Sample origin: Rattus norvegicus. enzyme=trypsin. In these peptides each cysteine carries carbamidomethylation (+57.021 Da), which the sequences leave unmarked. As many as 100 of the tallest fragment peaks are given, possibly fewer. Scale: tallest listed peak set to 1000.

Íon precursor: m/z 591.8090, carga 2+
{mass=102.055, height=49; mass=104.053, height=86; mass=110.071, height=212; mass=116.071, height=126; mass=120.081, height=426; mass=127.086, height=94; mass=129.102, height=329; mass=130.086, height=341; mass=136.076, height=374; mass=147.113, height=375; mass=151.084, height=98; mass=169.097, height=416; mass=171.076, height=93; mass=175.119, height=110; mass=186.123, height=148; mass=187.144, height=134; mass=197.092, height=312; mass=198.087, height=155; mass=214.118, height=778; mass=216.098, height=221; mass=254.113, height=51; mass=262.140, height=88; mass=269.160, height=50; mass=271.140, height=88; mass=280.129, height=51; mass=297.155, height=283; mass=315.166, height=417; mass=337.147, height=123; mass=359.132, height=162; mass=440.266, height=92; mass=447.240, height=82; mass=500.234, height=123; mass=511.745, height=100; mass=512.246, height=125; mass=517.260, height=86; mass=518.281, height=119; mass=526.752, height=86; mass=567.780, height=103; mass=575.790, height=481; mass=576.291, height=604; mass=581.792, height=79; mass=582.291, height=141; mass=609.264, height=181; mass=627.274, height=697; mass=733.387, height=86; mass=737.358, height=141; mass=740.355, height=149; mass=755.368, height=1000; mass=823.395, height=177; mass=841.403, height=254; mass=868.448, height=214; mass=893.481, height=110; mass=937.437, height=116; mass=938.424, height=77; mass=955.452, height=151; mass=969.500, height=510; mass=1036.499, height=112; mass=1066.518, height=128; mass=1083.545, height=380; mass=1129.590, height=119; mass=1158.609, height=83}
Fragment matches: 120.081 immonium F; 129.102 y1-H2O; 130.086 y1-NH3; 147.113 y1; 186.123 a2; 197.092 b2-NH3; 198.087 internal-NT-H2O; 214.118 b2; 216.098 internal-NT; 297.155 b3-H2O; 315.166 b3; 609.264 internal-PLNFD(+21.98); 737.358 y6-H2O; 755.368 y6; 868.448 y7; 969.500 y8; 1036.499 b9; 1066.518 y9-NH3; 1083.545 y9
Proposed peptide: VNTLPLNFDK with a sodium ion in place of a proton (+21.982 Da) (unlocalised), very likely
Neutral mass: 1181.603 Da